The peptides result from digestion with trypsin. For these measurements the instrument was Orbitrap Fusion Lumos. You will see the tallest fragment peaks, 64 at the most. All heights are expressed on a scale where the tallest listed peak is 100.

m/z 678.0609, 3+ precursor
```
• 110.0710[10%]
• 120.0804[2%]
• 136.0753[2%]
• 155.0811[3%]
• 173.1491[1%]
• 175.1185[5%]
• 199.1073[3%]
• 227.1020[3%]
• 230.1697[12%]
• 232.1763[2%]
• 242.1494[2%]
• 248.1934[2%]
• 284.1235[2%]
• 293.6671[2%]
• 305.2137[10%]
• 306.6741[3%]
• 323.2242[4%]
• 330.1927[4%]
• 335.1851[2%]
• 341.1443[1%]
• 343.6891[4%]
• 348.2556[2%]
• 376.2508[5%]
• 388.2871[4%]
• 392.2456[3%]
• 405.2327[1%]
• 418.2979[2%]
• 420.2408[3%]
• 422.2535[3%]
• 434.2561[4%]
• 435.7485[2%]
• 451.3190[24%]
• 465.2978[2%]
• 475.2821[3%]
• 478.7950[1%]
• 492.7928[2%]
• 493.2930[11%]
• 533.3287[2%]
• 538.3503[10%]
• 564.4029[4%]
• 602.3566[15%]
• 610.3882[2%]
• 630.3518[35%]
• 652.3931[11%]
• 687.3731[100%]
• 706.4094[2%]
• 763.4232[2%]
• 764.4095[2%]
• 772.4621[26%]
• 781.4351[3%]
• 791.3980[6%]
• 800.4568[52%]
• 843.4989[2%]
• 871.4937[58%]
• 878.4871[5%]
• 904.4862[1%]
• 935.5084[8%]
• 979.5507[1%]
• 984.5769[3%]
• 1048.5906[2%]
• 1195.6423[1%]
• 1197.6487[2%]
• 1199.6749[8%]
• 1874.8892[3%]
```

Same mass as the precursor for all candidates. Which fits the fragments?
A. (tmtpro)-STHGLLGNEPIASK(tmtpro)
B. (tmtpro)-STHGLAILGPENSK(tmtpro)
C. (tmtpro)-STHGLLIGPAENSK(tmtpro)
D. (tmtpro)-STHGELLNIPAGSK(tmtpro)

Answer: B

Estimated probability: 0.99
Fragment matches: b4 687.3731, b6 871.4937, b5 800.4568, b3 630.3518, a5 772.4621, y1 451.3190, a3 602.3566, b2 493.2930, y3 652.3931, tag ion 305.2137, imm. H 110.0710, y2 538.3503, y6 935.5084, y5 878.4871, internal PE 227.1020, b1 392.2456, internal PE-CO 199.1073, internal GP 155.0811, b7 984.5769, b2-H2O 475.2821, b3-H2O++ 306.6741, y4 781.4351, b4-H2O++ 335.1851, y4-H2O 763.4232, y7 1048.5906, b7++ 492.7928, internal GLA 242.1494, y4-NH3 764.4095, internal GPE 284.1235, a2 465.2978, a6 843.4989, internal PEN 341.1443